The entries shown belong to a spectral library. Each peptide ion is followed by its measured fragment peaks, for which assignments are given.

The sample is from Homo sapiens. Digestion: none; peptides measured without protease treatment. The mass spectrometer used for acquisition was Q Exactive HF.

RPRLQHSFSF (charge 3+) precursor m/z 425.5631
93.153[2]
99.496[2]
102.694[1]
110.072[7] = immonium H
120.081[88] = immonium F
130.726[3]
130.732[4]
130.738[11]
130.747[6]
157.109[2]
159.294[2]
166.087[45] = y_1
184.074[4]
205.635[2] = b_3²⁺
207.114[11]
209.524[2]
209.534[3]
231.644[2]
235.109[3] = y_2-H2O
253.119[18] = y_2
254.162[4] = b_2
263.494[3]
267.117[12]
283.172[2]
286.501[2]
345.013[4]
362.209[3]
363.179[3]
364.534[4]
367.174[2]
370.538[4]
375.965[3]
386.222[2] = b_6-NH3²⁺
407.105[7]
407.170[4]
415.743[3]
420.735[3]
429.746[2]
488.786[5]
498.290[1]
502.779[3] = b_8-H2O²⁺
522.932[3]
533.307[5]
541.806[2]
555.303[4] = b_9²⁺
575.269[2]
634.375[3] = b_5-NH3
681.318[3]
681.693[3]
743.871[3]
752.324[11]
758.726[3]
760.468[29] = a_6
788.467[40] = b_6
845.485[22]
847.502[22] = a_7
857.486[45] = b_7-H2O
875.496[86] = b_7
976.558[14]
977.542[5]
994.569[100] = a_8
1022.560[26] = b_8
1081.601[34]
1091.587[21] = b_9-H2O
Confidence in the match: 0.99

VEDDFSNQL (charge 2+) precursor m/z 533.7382
74.728[5]
78.336[5]
83.665[5]
83.676[32]
83.684[13]
84.045[29] = immonium E-H2O
84.081[6]
86.097[100] = immonium L/I
87.056[28] = immonium N
93.152[4]
101.071[45] = immonium Q
102.055[8] = immonium E
103.416[6]
105.161[6]
110.072[21]
120.081[80] = immonium F
129.103[28]
129.667[4]
130.718[5]
130.732[10]
130.746[45]
130.758[19]
132.102[52] = y_1
136.076[23]
173.128[33]
184.072[8] = int. SN-H2O
197.129[7]
201.124[77] = a_2
202.083[20] = int. SN
208.997[16]
229.118[39] = b_2
242.150[22] = y_2-H2O
243.110[6] = int. NQ
243.134[32] = y_2-NH3
252.877[5]
260.161[7] = y_2
263.103[8] = int. DF
272.431[5]
277.120[6]
278.042[5]
305.492[6]
338.639[5]
339.166[9]
342.093[11] = int. EDD-H2O
344.145[11] = b_3
357.177[7] = y_3-NH3
360.103[10] = int. EDD
378.130[9] = int. DDF
380.200[7]
381.178[11]
409.172[7]
454.514[6]
459.172[39] = b_4
479.179[7]
552.843[6]
578.249[7] = a_5
606.240[11] = b_5
621.342[9]
649.333[11]
675.264[7] = b_6-H2O
853.949[9]
913.387[8]
956.702[9]
1053.906[12]
Confidence in the match: 0.99

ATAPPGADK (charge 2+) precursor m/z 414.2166
70.066[23] = immonium P
72.082[7]
74.061[3] = immonium T
83.061[4]
83.699[3]
83.705[7]
83.712[3]
84.045[1]
84.081[7] = immonium K-NH3
86.097[5]
87.045[3]
100.076[8]
105.178[2]
110.061[1]
115.087[2]
120.944[1]
127.087[9]
129.103[9] = y_1-H2O
130.776[2]
130.789[12]
130.799[3]
130.805[2]
136.076[2]
141.102[10] = int. AP-CO
145.097[26] = a_2
147.113[2] = y_1
155.082[37] = b_2-H2O
157.097[2]
169.097[8] = int. AP
171.077[2]
173.092[19] = b_2
175.119[1]
181.097[5]
184.074[27]
210.263[2]
226.119[20] = b_3-H2O
244.129[1] = b_3
315.262[1]
316.017[2]
327.185[2]
334.854[2]
336.190[6]
341.146[6] = int. PGAD
345.589[1]
359.157[2]
369.135[2]
370.232[2]
381.511[2]
386.213[2]
390.199[3] = y_4
396.181[12]
398.834[2]
432.849[16]
438.198[4] = int. PPGAD
456.210[11]
469.243[2] = y_5-H2O
487.251[30] = y_5
523.174[2]
566.291[3] = b_7
584.303[100] = y_6
655.341[8] = y_7
699.426[27]
810.496[3]
829.476[5]
Confidence in the match: 0.99

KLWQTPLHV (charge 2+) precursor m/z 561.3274
81.534[3]
83.654[6]
83.670[26]
84.081[67] = immonium K-NH3
86.097[69] = immonium L/I
88.571[3]
102.055[7]
104.728[3]
110.072[100] = immonium H
118.086[3] = y_1
120.081[24]
129.103[95]
130.722[5]
130.734[27]
130.748[11]
130.761[3]
136.076[34]
159.092[6] = immonium W
165.055[3]
166.087[14]
182.082[13]
185.165[21]
191.304[3]
197.165[6]
208.901[6]
211.145[4] = int. PL
213.160[6]
220.703[3]
224.176[5] = b_2-H2O
225.161[3] = b_2-NH3
231.171[4]
237.134[5] = y_2-H2O
242.187[7] = b_2
255.132[5]
255.145[64] = y_2
292.129[5]
315.147[5] = int. WQ
348.204[4] = int. PLH
409.209[6]
416.193[3] = int. WQT
424.707[6]
465.283[39] = y_4
488.895[4]
522.954[8]
566.331[9] = y_5
619.346[34]
657.373[5] = b_5
677.365[9] = y_6-NH3
730.378[7]
732.448[5]
737.431[7]
763.398[6]
780.344[18]
794.453[21]
839.512[16] = a_7
849.499[7] = b_7-H2O
867.512[55] = b_7
880.465[66] = y_7
893.435[11]
910.468[18]
917.104[5]
993.553[27] = y_8
1053.880[6]
1121.648[55] = p
Confidence in the match: 0.99

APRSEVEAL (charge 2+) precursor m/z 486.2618
70.066[63] = immonium P
72.082[63] = immonium V
83.666[14]
83.673[16]
83.680[7]
84.045[8] = immonium E-H2O
84.081[15]
86.097[70] = immonium L/I
87.045[5]
102.055[24] = immonium E
110.072[8]
118.087[38]
120.081[32]
129.103[5]
130.725[16]
130.734[13]
130.740[28]
130.753[14]
132.102[73] = y_1
137.342[5]
141.102[5] = a_2
150.059[8]
155.082[5]
157.133[5]
169.097[15] = b_2
185.092[5]
199.107[5]
203.139[47] = y_2
207.617[5]
219.113[6]
227.103[8]
229.119[9] = int. EV
306.677[21]
318.149[6]
324.167[8]
344.183[6]
349.680[6]
362.746[6]
363.680[8]
376.742[6]
385.196[8] = b_7²⁺
398.265[22]
412.262[8]
415.208[6]
429.251[5]
436.193[5]
443.205[12]
447.506[6]
448.242[6]
472.251[7] = int. RSEV
472.767[23]
514.276[7]
522.960[9]
541.273[51] = b_5
568.394[7]
611.293[20]
629.305[30]
637.405[7]
640.340[39] = b_6
655.428[9]
741.390[18] = a_7
760.616[7]
769.385[100] = b_7
840.419[27] = b_8
Confidence in the match: 0.98